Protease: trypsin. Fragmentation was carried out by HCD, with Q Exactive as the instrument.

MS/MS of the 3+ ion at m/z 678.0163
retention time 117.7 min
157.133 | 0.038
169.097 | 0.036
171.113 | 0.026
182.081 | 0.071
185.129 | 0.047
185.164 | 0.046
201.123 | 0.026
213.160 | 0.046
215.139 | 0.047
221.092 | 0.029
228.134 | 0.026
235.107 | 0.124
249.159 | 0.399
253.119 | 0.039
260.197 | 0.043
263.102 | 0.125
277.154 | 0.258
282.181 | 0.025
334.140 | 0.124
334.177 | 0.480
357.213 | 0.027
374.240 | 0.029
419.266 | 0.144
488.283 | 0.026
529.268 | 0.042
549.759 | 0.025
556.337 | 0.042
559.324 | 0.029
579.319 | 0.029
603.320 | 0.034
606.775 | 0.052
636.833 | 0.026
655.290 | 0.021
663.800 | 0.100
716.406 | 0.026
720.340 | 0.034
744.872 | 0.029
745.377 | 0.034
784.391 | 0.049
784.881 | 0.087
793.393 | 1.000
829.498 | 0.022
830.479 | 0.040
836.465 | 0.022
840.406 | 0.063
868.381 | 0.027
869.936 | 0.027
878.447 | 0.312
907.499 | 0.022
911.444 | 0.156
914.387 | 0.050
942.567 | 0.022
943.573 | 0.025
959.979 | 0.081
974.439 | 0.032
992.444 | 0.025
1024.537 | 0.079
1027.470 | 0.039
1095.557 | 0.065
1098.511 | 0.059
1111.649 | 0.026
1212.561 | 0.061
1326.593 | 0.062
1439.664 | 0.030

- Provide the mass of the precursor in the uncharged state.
  Mass (neutral) 2031.027 Da, computed as (m/z − 1.00728) × 3.

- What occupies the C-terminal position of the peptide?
  K (lysine).

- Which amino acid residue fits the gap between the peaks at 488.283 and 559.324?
  The match is alanine (A): gap 71.041, residue mass 71.037.

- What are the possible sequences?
  LYGIPSEDRAEEIANNIK (99%)

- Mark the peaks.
  y2 (260.197), y3 (374.240), y4 (488.283), y5 (559.324), y10++ (579.319), y11++ (636.833), y13++ (744.872), y14++ (793.393), y16++ (878.447), y17++ (959.979), b2 (277.154), b3 (334.177), y3-NH3 (357.213), y14-H2O++ (784.391), y14-NH3++ (784.881), y16-NH3++ (869.936), a2 (249.159), internal-IA-CO (157.133), internal-GI (171.113), internal-IA (185.129), internal-YG (221.092), internal-NI (228.134), y13++ M+1 (745.377)

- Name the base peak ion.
  The peak at m/z 793.393 belongs to y14++, i.e. the last 14 residues (PSEDRAEEIANNIK), charge 2+.

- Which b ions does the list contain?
  b2 and b3.

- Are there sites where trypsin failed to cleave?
  1 skipped, after R9.